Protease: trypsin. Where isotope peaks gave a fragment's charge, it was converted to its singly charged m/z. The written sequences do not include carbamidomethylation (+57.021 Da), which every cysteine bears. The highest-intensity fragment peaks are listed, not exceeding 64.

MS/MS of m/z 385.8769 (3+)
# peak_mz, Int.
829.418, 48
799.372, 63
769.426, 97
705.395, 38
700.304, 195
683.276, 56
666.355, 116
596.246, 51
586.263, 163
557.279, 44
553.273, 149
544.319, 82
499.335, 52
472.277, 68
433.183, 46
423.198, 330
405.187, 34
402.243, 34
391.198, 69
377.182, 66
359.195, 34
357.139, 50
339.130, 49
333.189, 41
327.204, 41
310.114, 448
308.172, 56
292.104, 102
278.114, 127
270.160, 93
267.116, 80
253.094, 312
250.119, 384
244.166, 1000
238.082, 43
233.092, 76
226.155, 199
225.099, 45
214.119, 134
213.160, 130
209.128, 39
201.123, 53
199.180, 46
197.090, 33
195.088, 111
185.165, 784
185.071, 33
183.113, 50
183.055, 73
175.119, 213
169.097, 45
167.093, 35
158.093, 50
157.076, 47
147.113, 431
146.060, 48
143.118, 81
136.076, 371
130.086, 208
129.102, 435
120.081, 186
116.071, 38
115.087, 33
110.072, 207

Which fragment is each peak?
m/z 110.07: imm. H
m/z 129.10: y1-H2O
m/z 130.09: y1-NH3
m/z 136.08: imm. Y
m/z 147.11: y1
m/z 185.17: a2
m/z 213.16: b2
m/z 226.16: y2-H2O
m/z 244.17: y2
m/z 308.17: internal LGH
m/z 310.11: internal GHD
m/z 327.20: b3
m/z 359.20: y3
m/z 377.18: internal VNY
m/z 391.20: internal NYL
m/z 423.20: internal LGHD
m/z 553.27: y5
m/z 666.36: y6
m/z 829.42: y7

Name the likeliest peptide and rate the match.
LVNYLGHDPK
Match probability: 0.99
Alternative assignments: n/a

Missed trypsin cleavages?
Zero.